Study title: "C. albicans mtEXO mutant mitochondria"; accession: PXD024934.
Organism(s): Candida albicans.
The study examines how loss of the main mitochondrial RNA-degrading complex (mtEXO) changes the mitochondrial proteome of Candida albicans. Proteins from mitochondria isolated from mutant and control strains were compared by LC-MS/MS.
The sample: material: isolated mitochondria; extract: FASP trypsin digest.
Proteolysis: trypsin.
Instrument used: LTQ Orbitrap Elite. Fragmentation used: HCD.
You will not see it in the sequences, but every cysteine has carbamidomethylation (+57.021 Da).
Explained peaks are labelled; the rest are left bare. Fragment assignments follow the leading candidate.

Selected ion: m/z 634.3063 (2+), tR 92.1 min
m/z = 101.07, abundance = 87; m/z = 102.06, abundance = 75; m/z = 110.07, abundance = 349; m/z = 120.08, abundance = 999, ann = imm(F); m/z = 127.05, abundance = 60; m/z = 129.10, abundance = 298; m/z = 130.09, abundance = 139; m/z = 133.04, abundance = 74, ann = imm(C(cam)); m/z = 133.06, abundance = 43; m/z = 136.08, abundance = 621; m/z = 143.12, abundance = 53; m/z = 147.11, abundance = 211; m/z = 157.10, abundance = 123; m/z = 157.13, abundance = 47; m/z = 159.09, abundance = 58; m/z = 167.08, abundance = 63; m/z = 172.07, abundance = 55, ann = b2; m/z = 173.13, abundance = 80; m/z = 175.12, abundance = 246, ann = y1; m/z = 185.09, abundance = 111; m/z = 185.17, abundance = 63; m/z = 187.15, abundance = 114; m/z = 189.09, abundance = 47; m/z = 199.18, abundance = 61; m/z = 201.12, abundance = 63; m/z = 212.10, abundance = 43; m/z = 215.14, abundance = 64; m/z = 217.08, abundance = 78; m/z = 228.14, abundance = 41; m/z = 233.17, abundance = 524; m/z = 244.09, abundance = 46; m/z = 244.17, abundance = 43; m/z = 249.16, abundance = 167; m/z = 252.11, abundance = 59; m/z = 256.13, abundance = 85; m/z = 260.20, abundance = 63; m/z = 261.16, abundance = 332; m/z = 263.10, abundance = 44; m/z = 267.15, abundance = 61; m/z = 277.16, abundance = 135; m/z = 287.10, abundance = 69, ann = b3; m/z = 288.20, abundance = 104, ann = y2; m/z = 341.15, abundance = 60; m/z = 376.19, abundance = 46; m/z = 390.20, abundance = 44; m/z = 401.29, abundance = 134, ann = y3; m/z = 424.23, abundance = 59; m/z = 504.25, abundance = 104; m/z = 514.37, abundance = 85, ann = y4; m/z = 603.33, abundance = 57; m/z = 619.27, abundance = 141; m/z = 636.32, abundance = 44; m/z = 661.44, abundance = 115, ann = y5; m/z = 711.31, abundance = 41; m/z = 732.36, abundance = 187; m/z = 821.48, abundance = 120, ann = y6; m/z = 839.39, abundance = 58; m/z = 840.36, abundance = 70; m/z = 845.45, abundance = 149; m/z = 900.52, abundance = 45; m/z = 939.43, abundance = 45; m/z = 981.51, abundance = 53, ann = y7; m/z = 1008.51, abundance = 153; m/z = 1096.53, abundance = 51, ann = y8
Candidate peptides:
  GNDCCFIILR (prob. 99%)
Mods: only the fixed ones
Molecular formula: C53H86N16O16S2
Calculated monoisotopic mass: 1266.5849 Da
Precursor mass error: +10.4 ppm
Cleavages seen: 8 of 9
Protein: Phospho-2-dehydro-3-deoxyheptonate aldolase, tyrosine-inhibited (ARO4, P79023)
Stretches of unproven order: G1-N2
Another precursor seems to contribute: FLYLIDNNEK (2+), giving y1 147.11, b2 261.16, y3 390.20, b3 424.23, y4 504.25, y5 619.27, y6 732.36, y7 845.45, y8 1008.51